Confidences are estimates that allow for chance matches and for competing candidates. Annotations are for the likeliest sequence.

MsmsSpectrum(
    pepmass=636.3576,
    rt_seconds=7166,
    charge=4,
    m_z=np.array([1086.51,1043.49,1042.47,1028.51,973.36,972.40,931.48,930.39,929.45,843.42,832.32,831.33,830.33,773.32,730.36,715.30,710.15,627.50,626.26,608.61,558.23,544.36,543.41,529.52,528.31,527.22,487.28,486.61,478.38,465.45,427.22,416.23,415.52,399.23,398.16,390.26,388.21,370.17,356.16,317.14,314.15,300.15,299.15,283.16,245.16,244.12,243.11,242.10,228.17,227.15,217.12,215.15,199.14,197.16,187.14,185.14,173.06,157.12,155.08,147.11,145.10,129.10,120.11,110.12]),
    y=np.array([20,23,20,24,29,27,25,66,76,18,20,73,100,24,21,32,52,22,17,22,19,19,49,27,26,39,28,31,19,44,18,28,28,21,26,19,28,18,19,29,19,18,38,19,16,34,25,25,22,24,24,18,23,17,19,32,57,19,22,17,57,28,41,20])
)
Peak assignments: 110.12 = immonium H, 120.11 = immonium F, 129.10 = y1-18, 145.10 = a2, 147.11 = y1, 155.08 = b2-18, 173.06 = b2, 242.10 = b3-18, 299.15 = b4-18, 317.14 = b4, 390.26 = y4, 398.16 = b5-18, 416.23 = b5, 465.45 = y9^2, 487.28 = b10^2, 527.22 = y5, 626.26 = y6, 773.32 = y7, 830.33 = y8, 929.45 = y9, 973.36 = b10, 1042.47 = y10
Top hit: ATSGVPGKFQTAIELIVGFVHGSVK (firm, 98%)
Mods: none; Formula: C117H188N30O33; Theoretical neutral mass: 2541.3955 Da; Explained intensity: 42%; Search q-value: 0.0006; Neutral mass: 2541.401 Da

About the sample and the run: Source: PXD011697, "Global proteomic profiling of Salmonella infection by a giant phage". Derived from Salmonella phage SPN3US. Sample conditions: material: cells; medium: M9CA medium with glucose. Proteins were cut into peptides with trypsin. The instrument used was Orbitrap Fusion Lumos. Fragment tolerance: 0.5 m/z.